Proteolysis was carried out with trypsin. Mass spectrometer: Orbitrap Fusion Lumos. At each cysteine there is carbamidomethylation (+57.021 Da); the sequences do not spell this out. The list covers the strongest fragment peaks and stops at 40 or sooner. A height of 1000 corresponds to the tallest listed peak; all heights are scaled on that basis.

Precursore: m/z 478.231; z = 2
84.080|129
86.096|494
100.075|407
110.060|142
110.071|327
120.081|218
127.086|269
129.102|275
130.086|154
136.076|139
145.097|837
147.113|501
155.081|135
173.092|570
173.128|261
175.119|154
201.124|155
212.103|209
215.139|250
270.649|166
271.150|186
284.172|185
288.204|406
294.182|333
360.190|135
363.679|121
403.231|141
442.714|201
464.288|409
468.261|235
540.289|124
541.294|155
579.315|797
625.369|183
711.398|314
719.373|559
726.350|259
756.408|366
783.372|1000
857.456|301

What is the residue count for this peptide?
It contains 9 residues.

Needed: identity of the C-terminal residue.
Lysine, symbol K.

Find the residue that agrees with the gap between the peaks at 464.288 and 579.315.
The difference is 115.027, which corresponds to asparagine (N) with deamidation, residue mass 115.027.

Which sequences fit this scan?
ATGM[Oxidation]N[Deamidated]GLFK
Confidence in the match: 0.99

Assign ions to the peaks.
147.113 y1
294.182 y2
464.288 y4
579.315 y5
726.350 y6
363.679 y6^2+
783.372 y7
442.714 y8^2+
173.092 b2
129.102 y1-18
130.086 y1-17
719.373 y7-64
155.081 b2-18
212.103 b3-18
145.097 a2
84.080 imm. K-17
86.096 imm. L/I
120.081 imm. F